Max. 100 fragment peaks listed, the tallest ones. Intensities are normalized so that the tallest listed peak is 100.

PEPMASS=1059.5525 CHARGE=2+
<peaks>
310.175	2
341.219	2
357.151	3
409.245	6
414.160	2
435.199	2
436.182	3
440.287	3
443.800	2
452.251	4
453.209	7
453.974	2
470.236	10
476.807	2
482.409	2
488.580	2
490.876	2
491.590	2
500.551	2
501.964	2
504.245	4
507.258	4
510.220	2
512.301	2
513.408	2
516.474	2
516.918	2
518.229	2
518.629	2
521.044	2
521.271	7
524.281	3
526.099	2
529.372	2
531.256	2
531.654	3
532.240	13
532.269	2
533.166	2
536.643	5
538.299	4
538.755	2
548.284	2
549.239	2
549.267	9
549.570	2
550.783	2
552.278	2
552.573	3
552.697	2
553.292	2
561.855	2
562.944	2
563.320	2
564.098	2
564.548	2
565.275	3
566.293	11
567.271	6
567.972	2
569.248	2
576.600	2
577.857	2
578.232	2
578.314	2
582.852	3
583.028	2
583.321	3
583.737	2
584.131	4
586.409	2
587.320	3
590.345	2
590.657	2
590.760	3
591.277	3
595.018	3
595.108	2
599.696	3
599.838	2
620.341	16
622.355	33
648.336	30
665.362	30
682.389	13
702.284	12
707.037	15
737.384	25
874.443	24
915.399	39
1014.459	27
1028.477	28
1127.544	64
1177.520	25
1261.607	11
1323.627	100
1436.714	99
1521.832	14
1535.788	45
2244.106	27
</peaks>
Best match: NQNLLVISNFTHDNVVYK
Match probability: 50%
Other possibilities: NQNILVISNFTHDNVVYK, 50%
The I/L forms fit the peaks equally well.
Measured neutral mass: 2117.090 Da
Peak labels for the leading candidate:
310.175,y(2) +YK
409.245,y(3) +V
622.355,y(5) +NV
737.384,y(6) +D
874.443,y(7) +H
1323.627,y(11)
1436.714,y(12) +I
1535.788,y(13) +V
357.151,b(3) +NQN
470.236,b(4) +L
583.321,b(5) +L
682.389,b(6) +V
453.209,b(4)-NH3
566.293,b(5)-NH3
665.362,b(6)-NH3
341.219,internal NLL
440.287,internal NLLV

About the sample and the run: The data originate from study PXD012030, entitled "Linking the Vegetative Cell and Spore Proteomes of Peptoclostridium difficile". The sample material stems from Clostridioides difficile 630. Conditions of this sample: strain: 630; method: 15N metabolic labelling; ZIC-HILIC fractionation; nanoLC FT-ICR MS/MS. The digestion used trypsin.